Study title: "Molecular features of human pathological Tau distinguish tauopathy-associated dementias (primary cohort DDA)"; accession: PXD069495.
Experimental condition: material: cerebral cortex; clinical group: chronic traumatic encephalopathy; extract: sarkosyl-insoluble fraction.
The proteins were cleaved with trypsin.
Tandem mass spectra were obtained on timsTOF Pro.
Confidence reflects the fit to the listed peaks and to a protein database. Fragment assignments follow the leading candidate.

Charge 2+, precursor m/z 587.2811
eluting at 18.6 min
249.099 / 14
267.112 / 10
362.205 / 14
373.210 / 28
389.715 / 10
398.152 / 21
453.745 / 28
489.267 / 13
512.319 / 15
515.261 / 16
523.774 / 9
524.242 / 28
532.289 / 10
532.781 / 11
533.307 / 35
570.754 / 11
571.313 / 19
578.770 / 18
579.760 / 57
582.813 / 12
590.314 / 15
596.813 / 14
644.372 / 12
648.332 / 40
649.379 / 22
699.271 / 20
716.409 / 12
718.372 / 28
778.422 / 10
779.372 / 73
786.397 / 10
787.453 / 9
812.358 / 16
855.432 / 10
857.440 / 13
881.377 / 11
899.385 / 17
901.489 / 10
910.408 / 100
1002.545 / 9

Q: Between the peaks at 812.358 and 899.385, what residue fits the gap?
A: The spacing of 87.027 matches serine (S), whose residue mass is 87.032.

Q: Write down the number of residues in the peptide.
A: Residues: 11.

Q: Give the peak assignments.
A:
m/z 362.205: y3
m/z 590.314: y5
m/z 718.372: y6
m/z 855.432: y7
m/z 699.271: b7
m/z 812.358: b8
m/z 899.385: b9
m/z 881.377: b9-18
m/z 578.770: parent-17^2

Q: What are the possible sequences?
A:
* SGSSHQDLSQK | confident

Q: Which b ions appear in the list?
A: b7, b8 and b9.

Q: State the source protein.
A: Ribose-phosphate pyrophosphokinase 1 (PRPS1, P60891), residues 8 to 18 (shared; other genes: 1).

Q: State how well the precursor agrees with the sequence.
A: The deviation from the calculated m/z of 587.2784 is +4.7 ppm.

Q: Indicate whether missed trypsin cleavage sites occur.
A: Missed sites: 0.